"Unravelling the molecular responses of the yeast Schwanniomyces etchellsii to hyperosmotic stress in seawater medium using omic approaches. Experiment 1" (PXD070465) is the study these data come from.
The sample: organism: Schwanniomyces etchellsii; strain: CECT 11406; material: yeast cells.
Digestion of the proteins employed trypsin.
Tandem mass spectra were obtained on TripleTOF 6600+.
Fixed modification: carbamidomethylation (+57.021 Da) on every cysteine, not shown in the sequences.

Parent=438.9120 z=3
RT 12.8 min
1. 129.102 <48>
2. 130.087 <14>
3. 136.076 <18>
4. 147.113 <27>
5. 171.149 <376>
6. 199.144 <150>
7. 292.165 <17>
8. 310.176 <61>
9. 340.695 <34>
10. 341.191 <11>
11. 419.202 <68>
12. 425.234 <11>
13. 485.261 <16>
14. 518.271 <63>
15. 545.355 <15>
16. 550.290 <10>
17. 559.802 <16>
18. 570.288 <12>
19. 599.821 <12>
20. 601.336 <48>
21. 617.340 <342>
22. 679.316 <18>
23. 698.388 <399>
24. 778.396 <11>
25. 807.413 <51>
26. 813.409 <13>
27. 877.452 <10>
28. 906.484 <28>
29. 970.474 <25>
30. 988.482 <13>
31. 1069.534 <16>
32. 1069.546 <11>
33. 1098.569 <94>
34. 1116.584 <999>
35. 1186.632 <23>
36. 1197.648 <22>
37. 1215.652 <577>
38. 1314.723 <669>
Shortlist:
- VVFRDPYKYK [99%]
Calculated monoisotopic mass: 1313.7132 Da; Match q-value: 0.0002; Order taken from the database: none
Peak annotations: 1116.584 -> y8, 1314.723 -> precursor, 1215.652 -> y9, 698.388 -> y5, 171.149 -> a2, 617.340 -> b5, 199.144 -> b2, 1098.569 -> y8-H2O, 419.202 -> internal-FRD, 518.271 -> internal-VFRD, 310.176 -> y2, 129.102 -> y1-H2O, 601.336 -> y4, 147.113 -> y1, 1197.648 -> y9-H2O, 136.076 -> immonium Y, 292.165 -> y2-H2O, 485.261 -> y7++, 130.087 -> y1-NH3, 813.409 -> y6, 599.821 -> y9-NH3++, 877.452 -> b7